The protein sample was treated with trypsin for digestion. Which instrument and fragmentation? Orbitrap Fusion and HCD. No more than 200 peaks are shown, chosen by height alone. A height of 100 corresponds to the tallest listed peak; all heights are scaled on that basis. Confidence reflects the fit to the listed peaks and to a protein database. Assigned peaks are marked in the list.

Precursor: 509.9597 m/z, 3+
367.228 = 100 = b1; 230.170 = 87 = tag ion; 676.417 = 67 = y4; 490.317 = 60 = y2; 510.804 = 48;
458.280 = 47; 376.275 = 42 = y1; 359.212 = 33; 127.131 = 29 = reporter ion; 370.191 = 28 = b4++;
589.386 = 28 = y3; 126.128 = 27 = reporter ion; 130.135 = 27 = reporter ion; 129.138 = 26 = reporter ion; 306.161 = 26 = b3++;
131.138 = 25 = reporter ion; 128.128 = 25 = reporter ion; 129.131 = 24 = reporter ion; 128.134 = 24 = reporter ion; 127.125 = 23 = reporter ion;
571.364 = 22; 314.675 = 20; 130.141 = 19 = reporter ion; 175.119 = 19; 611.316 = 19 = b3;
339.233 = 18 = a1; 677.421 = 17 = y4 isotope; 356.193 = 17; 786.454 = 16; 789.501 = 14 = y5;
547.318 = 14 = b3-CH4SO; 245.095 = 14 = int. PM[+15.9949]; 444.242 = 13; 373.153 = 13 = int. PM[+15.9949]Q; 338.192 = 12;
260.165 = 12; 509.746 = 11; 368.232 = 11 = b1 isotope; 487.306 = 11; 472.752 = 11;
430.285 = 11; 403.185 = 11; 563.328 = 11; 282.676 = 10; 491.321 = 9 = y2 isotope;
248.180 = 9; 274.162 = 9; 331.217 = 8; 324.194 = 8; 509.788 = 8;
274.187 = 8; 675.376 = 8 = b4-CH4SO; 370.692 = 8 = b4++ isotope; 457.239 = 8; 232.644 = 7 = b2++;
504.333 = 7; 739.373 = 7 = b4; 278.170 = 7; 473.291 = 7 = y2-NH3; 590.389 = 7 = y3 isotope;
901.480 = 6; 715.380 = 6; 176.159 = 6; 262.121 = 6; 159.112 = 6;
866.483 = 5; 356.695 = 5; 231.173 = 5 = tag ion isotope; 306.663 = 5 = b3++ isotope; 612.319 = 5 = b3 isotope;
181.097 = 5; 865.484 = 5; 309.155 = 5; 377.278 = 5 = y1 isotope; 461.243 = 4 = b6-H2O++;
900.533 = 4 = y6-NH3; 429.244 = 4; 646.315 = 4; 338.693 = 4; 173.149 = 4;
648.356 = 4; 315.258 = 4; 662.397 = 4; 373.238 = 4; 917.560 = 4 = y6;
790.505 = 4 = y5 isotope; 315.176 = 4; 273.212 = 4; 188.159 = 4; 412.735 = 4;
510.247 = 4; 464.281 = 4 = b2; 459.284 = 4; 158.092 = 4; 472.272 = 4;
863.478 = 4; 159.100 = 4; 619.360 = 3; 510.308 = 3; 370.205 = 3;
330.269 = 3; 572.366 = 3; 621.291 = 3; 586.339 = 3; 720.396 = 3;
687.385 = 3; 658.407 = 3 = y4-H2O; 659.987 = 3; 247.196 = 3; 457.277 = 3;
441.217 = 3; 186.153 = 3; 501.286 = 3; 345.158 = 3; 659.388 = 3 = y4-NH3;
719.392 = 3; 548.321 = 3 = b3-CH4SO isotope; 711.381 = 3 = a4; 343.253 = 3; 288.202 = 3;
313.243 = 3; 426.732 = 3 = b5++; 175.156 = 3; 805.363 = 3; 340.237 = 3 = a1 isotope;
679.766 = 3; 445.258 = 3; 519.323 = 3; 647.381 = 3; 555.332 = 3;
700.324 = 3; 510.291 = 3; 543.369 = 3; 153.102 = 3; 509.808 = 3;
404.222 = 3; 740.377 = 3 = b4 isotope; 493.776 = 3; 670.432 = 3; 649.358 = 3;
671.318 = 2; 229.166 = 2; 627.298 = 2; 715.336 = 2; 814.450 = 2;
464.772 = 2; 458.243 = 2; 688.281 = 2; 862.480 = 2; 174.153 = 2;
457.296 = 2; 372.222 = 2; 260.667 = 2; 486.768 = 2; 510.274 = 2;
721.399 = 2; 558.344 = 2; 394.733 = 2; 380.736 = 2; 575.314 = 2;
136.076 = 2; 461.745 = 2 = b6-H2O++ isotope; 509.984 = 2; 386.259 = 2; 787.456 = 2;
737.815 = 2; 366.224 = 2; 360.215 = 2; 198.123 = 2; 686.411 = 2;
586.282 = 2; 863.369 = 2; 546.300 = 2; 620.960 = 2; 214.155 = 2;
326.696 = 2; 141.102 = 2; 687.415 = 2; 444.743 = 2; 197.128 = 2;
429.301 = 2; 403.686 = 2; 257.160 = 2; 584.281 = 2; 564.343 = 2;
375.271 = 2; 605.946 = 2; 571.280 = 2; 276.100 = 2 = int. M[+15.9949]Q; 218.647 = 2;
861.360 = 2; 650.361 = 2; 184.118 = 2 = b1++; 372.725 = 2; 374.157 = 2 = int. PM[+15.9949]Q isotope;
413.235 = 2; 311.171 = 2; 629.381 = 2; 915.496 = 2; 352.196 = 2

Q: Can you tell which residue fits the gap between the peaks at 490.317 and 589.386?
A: A gap of 99.069 fits valine (V), residue mass 99.068.

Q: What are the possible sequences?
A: [+229.1629]-HPM[+15.9949]QLSVNK[+229.1629]
Confidence: 99%